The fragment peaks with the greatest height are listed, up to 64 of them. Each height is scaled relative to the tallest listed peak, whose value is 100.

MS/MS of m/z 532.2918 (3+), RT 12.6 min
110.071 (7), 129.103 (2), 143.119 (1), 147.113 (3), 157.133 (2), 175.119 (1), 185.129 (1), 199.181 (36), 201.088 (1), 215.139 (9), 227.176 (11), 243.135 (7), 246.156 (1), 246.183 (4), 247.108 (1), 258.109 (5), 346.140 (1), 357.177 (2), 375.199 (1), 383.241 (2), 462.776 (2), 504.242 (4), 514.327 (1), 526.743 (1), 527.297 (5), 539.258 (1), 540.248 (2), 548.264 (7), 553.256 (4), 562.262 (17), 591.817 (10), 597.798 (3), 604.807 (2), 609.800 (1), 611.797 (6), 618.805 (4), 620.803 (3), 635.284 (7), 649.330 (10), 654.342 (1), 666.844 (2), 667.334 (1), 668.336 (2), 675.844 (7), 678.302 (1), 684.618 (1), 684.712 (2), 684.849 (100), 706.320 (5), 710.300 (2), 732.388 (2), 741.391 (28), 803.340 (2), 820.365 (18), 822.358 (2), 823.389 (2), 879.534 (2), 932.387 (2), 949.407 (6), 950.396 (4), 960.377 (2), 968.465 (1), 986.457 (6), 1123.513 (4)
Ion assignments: 684.849 is y12 2+, 199.181 is a2, 741.391 is y13 2+, 227.176 is b2, 649.330 is y11 2+, 591.817 is y10 2+, 110.071 is imm. H, 675.844 is y12-H2O 2+, 527.297 is y9 2+, 246.183 is y2, 147.113 is y1, 129.103 is y1-H2O, 383.241 is y3, 462.776 is y8 2+, 157.133 is internal-IA-CO, 732.388 is y13-H2O 2+, 185.129 is internal-IA
Possible peptides:
#1 IIADEERLNGTHVK, 99%
Modifications: none
Molecular formula: C68H115N21O23
Theoretical neutral mass: 1593.8475 Da
Precursor mass error: +3.8 ppm
Intensity explained: 58%
Bonds covered: 9 of 13
Taxon: Methanococcus maripaludis
Order not shown by the fragments: R7-T11
Likely also present: IENAMEEAR [z=2] - 175.119 is y1, 243.135 is b2, 246.156 is y2, 357.177 is b3, 375.199 is y3, 504.242 is y4, 635.284 is y5, 706.320 is y6, 820.365 is y7, 949.407 is y8

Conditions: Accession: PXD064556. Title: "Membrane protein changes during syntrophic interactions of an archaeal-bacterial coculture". The study's record names Nitratidesulfovibrio vulgaris str. Hildenborough and Methanococcus maripaludis S2. The protein sample was treated with trypsin for digestion. These are HCD spectra acquired on Orbitrap Exploris 480.